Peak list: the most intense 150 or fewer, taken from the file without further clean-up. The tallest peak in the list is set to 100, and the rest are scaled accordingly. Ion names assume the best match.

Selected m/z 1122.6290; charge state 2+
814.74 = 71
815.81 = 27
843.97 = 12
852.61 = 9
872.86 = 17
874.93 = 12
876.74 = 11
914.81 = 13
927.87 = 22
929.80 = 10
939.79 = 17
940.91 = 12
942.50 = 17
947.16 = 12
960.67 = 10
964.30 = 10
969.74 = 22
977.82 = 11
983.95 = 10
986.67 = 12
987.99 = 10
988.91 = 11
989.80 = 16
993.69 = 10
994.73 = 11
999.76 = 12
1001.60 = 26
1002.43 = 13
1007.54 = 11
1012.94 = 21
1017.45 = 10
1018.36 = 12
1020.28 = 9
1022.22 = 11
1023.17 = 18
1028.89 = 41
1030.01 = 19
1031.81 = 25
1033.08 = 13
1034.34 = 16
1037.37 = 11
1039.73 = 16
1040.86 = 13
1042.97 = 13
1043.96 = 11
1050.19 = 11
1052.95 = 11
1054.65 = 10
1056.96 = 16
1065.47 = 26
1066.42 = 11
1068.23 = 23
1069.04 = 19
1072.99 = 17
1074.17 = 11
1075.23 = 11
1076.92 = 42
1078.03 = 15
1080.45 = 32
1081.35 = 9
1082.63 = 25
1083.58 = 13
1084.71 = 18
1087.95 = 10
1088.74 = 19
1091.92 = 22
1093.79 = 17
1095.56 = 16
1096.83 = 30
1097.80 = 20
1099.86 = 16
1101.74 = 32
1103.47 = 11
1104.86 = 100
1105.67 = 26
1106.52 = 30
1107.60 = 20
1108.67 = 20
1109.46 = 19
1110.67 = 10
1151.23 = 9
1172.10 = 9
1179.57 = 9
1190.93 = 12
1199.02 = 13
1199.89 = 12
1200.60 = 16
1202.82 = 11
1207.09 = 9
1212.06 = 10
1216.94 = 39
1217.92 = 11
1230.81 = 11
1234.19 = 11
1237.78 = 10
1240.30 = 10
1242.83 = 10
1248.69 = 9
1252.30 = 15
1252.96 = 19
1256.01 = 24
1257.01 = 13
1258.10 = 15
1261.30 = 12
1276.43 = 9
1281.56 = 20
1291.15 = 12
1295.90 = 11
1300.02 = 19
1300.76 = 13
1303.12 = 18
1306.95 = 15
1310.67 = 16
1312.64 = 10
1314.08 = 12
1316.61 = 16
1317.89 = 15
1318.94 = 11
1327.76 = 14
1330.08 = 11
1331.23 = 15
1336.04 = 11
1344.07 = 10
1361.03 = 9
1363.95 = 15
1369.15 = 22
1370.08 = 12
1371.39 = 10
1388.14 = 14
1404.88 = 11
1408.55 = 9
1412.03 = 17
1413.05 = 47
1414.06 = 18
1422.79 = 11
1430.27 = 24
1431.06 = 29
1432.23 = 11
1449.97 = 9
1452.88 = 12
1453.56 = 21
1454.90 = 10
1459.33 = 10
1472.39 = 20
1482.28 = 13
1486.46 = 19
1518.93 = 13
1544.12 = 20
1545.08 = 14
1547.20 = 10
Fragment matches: y8 (814.74); y9 (927.87); y10 (1028.89); y12 (1199.02); y13 (1256.01); y14 (1369.15); y15 (1482.28); b7 (876.74); b8 (989.80); b11 (1216.94); b12 (1317.89); b13 (1431.06); b13-H2O (1413.05); y8 M+1 (815.81); y10 M+1 (1030.01); y12 M+1 (1199.89); b11 M+1 (1217.92); y13 M+1 (1257.01); b12 M+1 (1318.94); y14 M+1 (1370.08); b13-H2O M+1 (1414.06); b13 M+1 (1432.23)
Potential peptides:
1. DYLQDQLLGAVTIPLSTLVGK, high
Formula: C102H170N24O32; Calculated mass: 2243.2413 Da; Bond coverage: 7 of 20

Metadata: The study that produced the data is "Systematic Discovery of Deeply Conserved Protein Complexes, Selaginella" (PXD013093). Sample species: Selaginella moellendorffii. The proteins were cleaved with trypsin. Instrument used: Orbitrap Fusion Lumos. Fragment masses are of low resolution, good to about 0.5 m/z.